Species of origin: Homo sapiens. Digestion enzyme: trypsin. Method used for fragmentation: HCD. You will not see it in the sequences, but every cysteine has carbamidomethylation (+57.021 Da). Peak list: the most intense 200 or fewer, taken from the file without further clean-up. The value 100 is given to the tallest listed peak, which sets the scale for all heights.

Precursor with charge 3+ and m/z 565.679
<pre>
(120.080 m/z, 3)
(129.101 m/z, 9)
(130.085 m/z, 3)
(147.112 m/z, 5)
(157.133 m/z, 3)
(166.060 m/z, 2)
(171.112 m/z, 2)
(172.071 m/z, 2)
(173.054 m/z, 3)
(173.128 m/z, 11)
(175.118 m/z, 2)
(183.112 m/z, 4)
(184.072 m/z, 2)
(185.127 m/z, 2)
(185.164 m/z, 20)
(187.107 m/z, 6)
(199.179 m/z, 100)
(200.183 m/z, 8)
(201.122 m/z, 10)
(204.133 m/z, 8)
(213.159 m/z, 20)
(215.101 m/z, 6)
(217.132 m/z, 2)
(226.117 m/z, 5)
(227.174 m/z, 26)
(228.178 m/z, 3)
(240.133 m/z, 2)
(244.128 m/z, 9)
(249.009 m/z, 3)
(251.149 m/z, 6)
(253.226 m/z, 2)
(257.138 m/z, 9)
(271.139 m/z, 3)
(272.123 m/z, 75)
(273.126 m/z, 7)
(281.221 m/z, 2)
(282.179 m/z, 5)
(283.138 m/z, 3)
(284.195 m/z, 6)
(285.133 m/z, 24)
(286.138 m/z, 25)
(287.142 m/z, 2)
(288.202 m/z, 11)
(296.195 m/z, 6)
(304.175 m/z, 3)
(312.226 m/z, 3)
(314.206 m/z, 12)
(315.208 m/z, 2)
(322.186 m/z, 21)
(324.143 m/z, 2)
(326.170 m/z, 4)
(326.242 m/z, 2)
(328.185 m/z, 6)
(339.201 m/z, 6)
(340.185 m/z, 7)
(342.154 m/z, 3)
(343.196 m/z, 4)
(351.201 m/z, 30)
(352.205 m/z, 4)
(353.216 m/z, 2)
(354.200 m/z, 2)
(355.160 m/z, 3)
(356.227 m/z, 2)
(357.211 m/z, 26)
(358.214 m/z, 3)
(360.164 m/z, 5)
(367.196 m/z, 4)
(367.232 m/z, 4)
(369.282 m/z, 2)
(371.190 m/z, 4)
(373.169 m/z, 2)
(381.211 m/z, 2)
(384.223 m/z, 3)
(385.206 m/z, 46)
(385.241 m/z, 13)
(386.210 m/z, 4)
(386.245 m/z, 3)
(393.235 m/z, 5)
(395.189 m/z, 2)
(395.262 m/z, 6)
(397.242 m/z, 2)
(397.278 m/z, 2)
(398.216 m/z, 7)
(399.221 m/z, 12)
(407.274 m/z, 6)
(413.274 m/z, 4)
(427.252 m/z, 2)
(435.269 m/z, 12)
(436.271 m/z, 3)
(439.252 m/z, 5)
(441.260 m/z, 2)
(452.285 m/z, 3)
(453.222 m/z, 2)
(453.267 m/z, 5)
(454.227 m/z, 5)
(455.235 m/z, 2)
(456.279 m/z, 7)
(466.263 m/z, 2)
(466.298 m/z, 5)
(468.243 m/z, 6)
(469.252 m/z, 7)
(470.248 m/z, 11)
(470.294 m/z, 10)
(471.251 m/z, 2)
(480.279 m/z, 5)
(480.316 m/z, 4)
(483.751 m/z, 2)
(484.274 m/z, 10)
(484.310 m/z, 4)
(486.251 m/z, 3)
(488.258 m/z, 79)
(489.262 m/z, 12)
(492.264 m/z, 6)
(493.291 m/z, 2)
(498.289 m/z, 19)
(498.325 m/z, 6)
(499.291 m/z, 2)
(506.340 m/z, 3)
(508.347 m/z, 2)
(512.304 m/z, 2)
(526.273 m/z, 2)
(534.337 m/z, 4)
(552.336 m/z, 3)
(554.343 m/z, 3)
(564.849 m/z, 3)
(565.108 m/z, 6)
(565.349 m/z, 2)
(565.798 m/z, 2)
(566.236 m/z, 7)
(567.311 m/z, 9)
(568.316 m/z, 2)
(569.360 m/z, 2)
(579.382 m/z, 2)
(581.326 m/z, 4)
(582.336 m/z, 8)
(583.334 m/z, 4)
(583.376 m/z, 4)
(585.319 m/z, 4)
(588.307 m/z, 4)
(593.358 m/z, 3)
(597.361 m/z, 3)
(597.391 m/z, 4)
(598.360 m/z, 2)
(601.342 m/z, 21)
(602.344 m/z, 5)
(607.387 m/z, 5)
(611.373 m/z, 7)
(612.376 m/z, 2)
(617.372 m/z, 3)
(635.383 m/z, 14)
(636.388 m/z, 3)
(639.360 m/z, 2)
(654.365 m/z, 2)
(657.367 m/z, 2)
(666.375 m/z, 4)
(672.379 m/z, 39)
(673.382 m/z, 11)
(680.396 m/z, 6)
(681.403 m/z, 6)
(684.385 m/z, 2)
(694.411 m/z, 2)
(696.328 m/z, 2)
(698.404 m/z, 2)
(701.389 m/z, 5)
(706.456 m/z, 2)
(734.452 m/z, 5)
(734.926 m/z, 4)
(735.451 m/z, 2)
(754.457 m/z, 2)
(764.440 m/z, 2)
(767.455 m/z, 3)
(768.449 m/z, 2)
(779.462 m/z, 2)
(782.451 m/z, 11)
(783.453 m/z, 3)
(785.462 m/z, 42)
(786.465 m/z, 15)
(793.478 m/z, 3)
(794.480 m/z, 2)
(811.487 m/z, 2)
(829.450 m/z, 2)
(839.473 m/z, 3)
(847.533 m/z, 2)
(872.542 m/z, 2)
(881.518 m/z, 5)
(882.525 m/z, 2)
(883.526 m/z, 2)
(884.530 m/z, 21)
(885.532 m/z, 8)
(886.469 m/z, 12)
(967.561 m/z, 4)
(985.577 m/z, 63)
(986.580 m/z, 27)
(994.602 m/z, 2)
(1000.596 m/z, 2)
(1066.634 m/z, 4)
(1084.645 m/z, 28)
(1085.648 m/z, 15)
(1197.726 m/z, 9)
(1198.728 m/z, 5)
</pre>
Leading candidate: LLGN[+0.9840]VLVTVLAIHFGK - firm, 99%
Modifications: deamidation on N4
Formula: C81H135N19O20
Monoisotopic mass: 1694.0131 Da
Share of listed intensity explained: 71%
Cleavages seen: 14 of 15
Precursor neutral mass: 1694.015 Da
Residues whose order the peaks leave open: none
Assigned peaks: 120.080 Imm-F, 129.101 y1-H2O, 130.085 y1-NH3, 147.112 y1, 157.133 int(LA-CO), 171.112 int(LG), 173.054 int(GN[+0.9840]), 173.128 int(VT-CO), 183.112 int(VT-H2O), 185.127 int(LA), 185.164 int(VL-CO), 187.107 y2-NH3, 199.179 a2, 200.183 a2+i, 201.122 int(VT), 204.133 y2, 213.159 int(VL), 215.101 int(N[+0.9840]V), 227.174 b2, 228.178 b2+i, 251.149 int(IH), 257.138 int(HF-CO), 272.123 int(GN[+0.9840]V), 273.126 int(GN[+0.9840]V)+i, 284.195 b3, 285.133 int(HF), 286.138 int(LGN[+0.9840]), 287.142 int(LGN[+0.9840])+i, 296.195 int(LVT-H2O), 312.226 int(VLV), 314.206 int(LVT), 315.208 int(LVT)+i, 322.186 int(AIH), 328.185 int(N[+0.9840]VL), 342.154 int(HFG), 351.201 y3, 352.205 y3+i, 381.211 b4-H2O, 385.206 int(LGN[+0.9840]V), 385.241 int(TVLA), 386.210 int(LGN[+0.9840]V)+i, 386.245 int(TVLA)+i, 393.235 y7²⁺, 397.278 int(VLAI), 398.216 int(IHF), 399.221 b4, 413.274 int(VLVT), 427.252 int(N[+0.9840]VLV), 435.269 int(LAIH), 436.271 int(LAIH)+i, 455.235 int(IHFG), 469.252 int(AIHF), 470.248 y4-H2O, 470.294 a5, 471.251 y4-H2O+i, 480.279 b5-H2O, 488.258 y4, 489.262 y4+i, 493.291 y9²⁺, 498.289 b5, 499.291 b5+i, 583.376 a6, 593.358 b6-H2O, 601.342 y5, 602.344 y5+i, 611.373 b6, 612.376 b6+i, 672.379 y6, 673.382 y6+i, 734.926 y14²⁺, 785.462 y7, 786.465 y7+i, 793.478 b8-H2O, 794.480 b8-H2O+i, 811.487 b8, 884.530 y8, 885.532 y8+i, 967.561 y9-H2O, 985.577 y9, 986.580 y9+i, 1066.634 y10-H2O, 1084.645 y10, 1085.648 y10+i, 1197.726 y11, 1198.728 y11+i